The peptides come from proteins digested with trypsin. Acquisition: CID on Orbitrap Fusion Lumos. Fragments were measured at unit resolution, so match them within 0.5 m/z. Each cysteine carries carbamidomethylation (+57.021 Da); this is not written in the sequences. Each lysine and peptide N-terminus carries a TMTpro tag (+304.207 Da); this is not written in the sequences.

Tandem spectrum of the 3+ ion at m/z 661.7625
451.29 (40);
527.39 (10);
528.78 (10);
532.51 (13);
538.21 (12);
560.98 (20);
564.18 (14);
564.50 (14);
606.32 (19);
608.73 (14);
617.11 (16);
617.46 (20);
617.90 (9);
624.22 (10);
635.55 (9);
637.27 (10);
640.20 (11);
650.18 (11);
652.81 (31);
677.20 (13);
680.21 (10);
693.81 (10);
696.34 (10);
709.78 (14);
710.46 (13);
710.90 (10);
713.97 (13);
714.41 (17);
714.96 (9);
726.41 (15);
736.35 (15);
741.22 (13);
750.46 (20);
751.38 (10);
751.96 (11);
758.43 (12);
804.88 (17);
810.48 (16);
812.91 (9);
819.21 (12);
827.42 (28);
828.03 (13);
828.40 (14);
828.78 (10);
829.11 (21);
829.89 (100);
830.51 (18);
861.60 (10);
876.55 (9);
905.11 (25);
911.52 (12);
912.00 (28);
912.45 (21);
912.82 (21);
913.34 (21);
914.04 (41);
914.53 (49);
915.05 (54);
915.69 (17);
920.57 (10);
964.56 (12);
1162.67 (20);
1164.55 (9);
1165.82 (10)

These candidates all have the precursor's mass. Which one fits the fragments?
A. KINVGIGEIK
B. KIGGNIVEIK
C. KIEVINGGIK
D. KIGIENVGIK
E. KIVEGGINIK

A

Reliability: very strong
Peak identities:
451.29 → y1
532.51 → b4^2+
560.98 → b5^2+
564.50 → y2
617.46 → b6^2+
624.22 → y9^2+
710.46 → b8^2+
750.46 → y4
751.38 → y4 isotope
920.57 → y6
964.56 → b3